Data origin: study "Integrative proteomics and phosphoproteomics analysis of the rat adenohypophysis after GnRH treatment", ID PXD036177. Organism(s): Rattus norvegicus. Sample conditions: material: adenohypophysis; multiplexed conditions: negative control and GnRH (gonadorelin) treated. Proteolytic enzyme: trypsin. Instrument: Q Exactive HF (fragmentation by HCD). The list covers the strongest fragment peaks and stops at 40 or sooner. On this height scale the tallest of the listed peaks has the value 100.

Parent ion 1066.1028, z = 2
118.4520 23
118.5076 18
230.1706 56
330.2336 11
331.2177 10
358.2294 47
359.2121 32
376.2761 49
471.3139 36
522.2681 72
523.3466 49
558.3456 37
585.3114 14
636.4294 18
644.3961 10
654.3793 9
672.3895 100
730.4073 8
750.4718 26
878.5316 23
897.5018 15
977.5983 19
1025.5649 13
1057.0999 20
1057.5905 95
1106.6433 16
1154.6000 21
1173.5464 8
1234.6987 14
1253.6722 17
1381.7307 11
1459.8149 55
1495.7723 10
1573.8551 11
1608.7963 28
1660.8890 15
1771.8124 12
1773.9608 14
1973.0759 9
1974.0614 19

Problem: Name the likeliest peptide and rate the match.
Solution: (tmt)-QLSNPQQEVQNIFK(tmt) (prob. 99%)

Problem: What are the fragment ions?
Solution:
b4 672.3895
prec-NH3²⁺ 1057.5905
whole tag 230.1706
y10 1459.8149
y1 376.2761
y2 523.3466
b1 358.2294
b3 558.3456
b2 471.3139
y4 750.4718
y5 878.5316
b8 1154.6000
prec-H2O²⁺ 1057.0999
y6 977.5983
y3 636.4294
b9 1253.6722
y7 1106.6433
b6 897.5018
y12 1660.8890
y8 1234.6987
y13 1773.9608
b7 1025.5649
a1 330.2336
b10 1381.7307
y11 1573.8551
b11 1495.7723
a4 644.3961
b4-H2O 654.3793
y10²⁺ 730.4073

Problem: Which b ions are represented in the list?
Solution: b1, b2, b3, b4, b6, b7, b8, b9, b10 and b11.